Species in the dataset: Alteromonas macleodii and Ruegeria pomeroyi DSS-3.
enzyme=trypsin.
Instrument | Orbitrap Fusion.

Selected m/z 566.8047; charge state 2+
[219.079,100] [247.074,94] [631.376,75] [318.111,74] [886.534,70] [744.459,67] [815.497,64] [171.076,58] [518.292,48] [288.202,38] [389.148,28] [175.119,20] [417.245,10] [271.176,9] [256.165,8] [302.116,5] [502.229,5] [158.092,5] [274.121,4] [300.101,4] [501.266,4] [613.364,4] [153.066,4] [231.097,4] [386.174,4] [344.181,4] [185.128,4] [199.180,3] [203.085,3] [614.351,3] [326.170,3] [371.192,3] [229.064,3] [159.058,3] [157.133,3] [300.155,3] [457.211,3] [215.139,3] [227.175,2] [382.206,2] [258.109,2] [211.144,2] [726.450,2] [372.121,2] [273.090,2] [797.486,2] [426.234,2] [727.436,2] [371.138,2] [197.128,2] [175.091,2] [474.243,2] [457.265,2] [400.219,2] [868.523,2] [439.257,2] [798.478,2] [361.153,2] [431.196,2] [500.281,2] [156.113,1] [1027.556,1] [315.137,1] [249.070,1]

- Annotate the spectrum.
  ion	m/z
y(1)	175.119
y(2)	288.202
y(3)	417.245
y(4)	518.292
y(5)	631.376
y(6)	744.459
y(7)	815.497
y(8)	886.534
b(2)	247.074
b(3)	318.111
b(4)	389.148
b(5)	502.229
y(1)-NH3	158.092
y(2)-NH3	271.176
y(3)-NH3	400.219
y(4)-H2O	500.281
y(4)-NH3	501.266
y(5)-H2O	613.364
y(5)-NH3	614.351
y(6)-H2O	726.450
y(6)-NH3	727.436
y(7)-H2O	797.486
y(8)-H2O	868.523
b(2)-H2O	229.064
b(3)-H2O	300.101
b(4)-H2O	371.138
a(2)	219.079
a(4)	361.153
int. AL-CO	157.133
int. MA-CO	175.091
int. AL	185.128
int. LT-H2O	197.128
int. LL-CO	199.180
int. MA	203.085
int. LT	215.139
int. LL	227.175
int. TE	231.097
int. AAL	256.165
int. MAA	274.121
int. LTE-H2O	326.170
int. LTE	344.181
int. LLTE	457.265

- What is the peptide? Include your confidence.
  DMAALLTELR
Probability: 0.99
Other candidates: -

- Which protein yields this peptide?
  DNA-binding protein, putative (SPO1265, Q5LTZ5, Ruegeria pomeroyi), residues 93 to 102.